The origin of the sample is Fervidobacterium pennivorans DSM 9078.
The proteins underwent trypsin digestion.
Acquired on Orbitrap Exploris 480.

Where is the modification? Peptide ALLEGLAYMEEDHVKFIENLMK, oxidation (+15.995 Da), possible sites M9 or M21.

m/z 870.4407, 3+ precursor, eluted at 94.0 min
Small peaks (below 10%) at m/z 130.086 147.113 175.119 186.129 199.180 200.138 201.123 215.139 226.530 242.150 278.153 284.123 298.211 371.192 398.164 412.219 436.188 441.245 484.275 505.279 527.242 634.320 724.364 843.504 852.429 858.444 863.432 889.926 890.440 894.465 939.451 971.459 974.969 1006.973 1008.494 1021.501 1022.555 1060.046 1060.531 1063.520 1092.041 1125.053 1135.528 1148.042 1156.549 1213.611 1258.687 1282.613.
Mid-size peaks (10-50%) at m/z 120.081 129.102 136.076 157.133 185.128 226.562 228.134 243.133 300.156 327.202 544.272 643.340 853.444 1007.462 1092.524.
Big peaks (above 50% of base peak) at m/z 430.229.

The ion evidence from y2 at 278.153, y4 at 505.279 and y7 at 894.465 matches a modified M9 and not a modification on M21. Localized to M9: ALLEGLAYM(+15.99)EEDHVKFIENLMK.

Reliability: secure
Annotation:
ion	m/z
b2	185.128
a2	157.133
y1-H2O	129.102
Imm-Y	136.076
Imm-F	120.081
int. LEG	300.156
y16^2+	1006.973
y1	147.113
y15^2+	971.459
b3	298.211
y19^2+	1156.549
y15-CH4SO^2+	939.451
int. GLA	242.150
y7	894.465
y16-CH4SO^2+	974.969
y4	505.279
int. EGLA	371.192
y2	278.153
y5	634.320
y19-NH3^2+	1148.042
y14^2+	889.926
b5	484.275
b2 isotope	186.129
y10	1258.687
y1-NH3	130.086
y17^2+	1063.520